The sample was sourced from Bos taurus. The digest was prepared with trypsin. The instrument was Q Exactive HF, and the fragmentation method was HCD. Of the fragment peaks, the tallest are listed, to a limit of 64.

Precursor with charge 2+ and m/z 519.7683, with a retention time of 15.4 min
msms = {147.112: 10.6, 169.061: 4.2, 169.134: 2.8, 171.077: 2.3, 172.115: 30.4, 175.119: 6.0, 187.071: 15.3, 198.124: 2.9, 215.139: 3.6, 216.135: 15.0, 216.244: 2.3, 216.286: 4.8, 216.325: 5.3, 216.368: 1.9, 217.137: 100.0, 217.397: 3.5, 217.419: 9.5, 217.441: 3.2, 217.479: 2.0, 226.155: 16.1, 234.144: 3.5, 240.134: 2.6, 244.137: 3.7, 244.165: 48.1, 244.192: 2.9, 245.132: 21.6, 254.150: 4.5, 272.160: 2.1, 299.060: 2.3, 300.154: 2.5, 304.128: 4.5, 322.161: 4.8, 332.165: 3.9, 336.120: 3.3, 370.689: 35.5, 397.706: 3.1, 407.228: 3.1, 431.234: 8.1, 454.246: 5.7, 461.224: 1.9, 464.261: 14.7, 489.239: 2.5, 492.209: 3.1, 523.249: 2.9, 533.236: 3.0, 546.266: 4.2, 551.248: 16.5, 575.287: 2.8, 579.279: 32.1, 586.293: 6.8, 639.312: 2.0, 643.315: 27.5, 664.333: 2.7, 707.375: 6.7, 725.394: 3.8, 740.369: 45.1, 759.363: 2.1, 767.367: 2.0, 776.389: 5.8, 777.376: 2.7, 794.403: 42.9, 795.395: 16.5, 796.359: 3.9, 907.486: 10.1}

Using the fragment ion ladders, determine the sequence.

Precursor (2+) at m/z 519.7683: neutral mass 1037.522 Da.

y series, reading in from the C-terminus, initial value water plus a proton (19.018):
y1 147.112: +128.094 = K
y2 244.165: +97.053 = P
y3 407.228: +163.063 = Y
y5 579.279: +172.051 = a mass that would fit D + G
y6 707.375: +128.096 = K
y7 794.403: +87.028 = S
y8 907.486: +113.083 = L/I
Gap between the last y ion and the whole peptide (MH+): 131.04 = M

The b series is read from the N-terminus and starts from a proton (1.007):
b2 245.132: +244.125 = a mass that would fit F + P, or L/I + M
b3 332.165: +87.033 = S
b5 575.287: +243.122 = a mass that would fit D + K, or R + S

Between the cleavages of b 575.287 and y 579.279, by the precursor mass: 115.03 = tentatively D
Between the cleavages of b 575.287 and y 407.228, by the precursor mass: 57.02 = G

Putting the steps together: MLSK(115.03 Da)GYPK. This is not a full sequence. L = Leu or Ile.

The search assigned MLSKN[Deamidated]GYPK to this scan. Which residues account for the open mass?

The gap of 115.03 is N[Deamidated], calculated 115.027.
Its calculated mass is 1037.522 Da, and the precursor gives 1037.522.

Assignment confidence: 0.99
Peak identities:
217.137 → a2
244.165 → y2
794.403 → y7
579.279 → y5
245.132 → b2
226.155 → y2-H2O
216.135 → internal SK
147.112 → y1
907.486 → y8
707.375 → y6
776.389 → y7-H2O
454.246 → y8^2
332.165 → b3
336.120 → internal N[Deamidated]GY
407.228 → y3
397.706 → y7^2
198.124 → internal SK-H2O
575.287 → b5
777.376 → y7-NH3